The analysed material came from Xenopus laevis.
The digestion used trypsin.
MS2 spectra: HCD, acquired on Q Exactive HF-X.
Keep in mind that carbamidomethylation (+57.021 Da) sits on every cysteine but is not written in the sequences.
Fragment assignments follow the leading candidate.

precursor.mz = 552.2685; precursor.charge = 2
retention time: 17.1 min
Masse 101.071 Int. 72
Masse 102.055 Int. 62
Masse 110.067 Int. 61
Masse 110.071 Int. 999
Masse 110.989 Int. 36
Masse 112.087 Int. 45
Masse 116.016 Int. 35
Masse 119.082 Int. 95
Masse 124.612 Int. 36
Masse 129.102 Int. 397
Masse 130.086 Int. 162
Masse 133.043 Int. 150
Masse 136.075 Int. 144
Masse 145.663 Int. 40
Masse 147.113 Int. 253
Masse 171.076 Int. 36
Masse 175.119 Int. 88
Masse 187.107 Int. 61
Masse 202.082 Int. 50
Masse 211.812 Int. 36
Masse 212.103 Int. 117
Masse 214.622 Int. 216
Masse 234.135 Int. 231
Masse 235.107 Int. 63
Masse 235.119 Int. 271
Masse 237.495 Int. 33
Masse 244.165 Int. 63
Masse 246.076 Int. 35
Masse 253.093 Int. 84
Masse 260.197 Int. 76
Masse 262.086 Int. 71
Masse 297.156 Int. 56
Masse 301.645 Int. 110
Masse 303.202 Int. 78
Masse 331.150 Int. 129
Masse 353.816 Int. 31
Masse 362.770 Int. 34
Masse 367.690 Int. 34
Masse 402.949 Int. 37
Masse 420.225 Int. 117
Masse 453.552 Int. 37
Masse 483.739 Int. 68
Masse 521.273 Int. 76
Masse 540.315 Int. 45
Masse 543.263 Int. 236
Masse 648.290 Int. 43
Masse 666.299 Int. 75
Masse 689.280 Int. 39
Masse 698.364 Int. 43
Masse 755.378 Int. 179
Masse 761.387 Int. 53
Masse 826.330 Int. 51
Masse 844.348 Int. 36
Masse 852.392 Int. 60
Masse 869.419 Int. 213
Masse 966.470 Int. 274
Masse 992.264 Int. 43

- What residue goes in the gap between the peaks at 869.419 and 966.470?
  The spacing of 97.051 matches proline (P), whose residue mass is 97.053.

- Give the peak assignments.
  110.071 Imm-H | 129.102 y1-H2O | 130.086 y1-NH3 | 133.043 Imm-C(cam) | 147.113 y1 | 202.082 int. NS | 212.103 int. PN | 235.107 int. SF | 235.119 b2 | 260.197 y2 | 262.086 int. TC | 331.150 b3-H2O | 420.225 y3 | 483.739 y8 2+ | 521.273 y4 | 543.263 parent-H2O 2+ | 666.299 b6-H2O | 755.378 y6 | 826.330 b7-H2O | 852.392 y7-NH3 | 869.419 y7 | 966.470 y8

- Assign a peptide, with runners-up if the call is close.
    HPNSFTCLK, 99%

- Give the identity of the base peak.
  The peak at m/z 110.071 belongs to Imm-H, i.e. the immonium ion of histidine.

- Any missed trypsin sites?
  There are none.

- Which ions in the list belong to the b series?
  b2.